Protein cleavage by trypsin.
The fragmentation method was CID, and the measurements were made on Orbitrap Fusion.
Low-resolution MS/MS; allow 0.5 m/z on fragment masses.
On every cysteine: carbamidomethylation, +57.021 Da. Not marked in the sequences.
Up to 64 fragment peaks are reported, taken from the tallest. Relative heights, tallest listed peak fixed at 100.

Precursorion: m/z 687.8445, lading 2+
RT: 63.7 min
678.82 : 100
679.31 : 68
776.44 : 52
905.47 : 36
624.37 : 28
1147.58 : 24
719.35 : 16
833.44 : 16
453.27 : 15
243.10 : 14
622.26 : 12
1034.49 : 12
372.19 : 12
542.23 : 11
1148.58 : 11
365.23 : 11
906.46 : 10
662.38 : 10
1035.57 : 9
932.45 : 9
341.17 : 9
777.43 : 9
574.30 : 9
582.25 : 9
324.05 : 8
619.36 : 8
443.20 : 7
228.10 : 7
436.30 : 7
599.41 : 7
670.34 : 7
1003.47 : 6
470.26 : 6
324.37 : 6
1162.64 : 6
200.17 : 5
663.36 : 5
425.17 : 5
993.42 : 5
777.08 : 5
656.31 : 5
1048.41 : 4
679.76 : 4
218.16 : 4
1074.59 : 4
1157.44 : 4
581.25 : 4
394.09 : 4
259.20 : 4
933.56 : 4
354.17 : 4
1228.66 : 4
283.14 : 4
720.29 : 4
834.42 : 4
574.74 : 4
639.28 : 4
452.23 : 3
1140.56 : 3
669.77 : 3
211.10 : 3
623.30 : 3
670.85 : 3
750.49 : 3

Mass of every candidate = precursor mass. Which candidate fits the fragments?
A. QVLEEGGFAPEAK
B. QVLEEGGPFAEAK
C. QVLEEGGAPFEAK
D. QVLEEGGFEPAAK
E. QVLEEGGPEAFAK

E fits best. Count of matched b and y ions: 16 for A, 16 for B, 16 for C, 16 for D and 18 for E.

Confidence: near certain
Assignments:
- y2, 218.16
- y3, 365.23
- y4, 436.30
- y6, 662.38
- y7, 719.35
- y8, 776.44
- y9, 905.47
- y10, 1034.49
- y11, 1147.58
- y11(2+), 574.30
- b2, 228.10
- b3, 341.17
- b4, 470.26
- b5, 599.41
- b6, 656.31
- b11, 1157.44
- b2-NH3, 211.10
- b4-H2O, 452.23
- b4-NH3, 453.27
- b5-H2O, 581.25
- b5-NH3, 582.25
- b6-NH3, 639.28
- b10-NH3, 993.42
- b11-NH3, 1140.56
- precursor-H2O(2+), 678.82
- y6 isotope, 663.36
- y7 isotope, 720.29
- y9 isotope, 906.46
- y10 isotope, 1035.57
- y11 isotope, 1148.58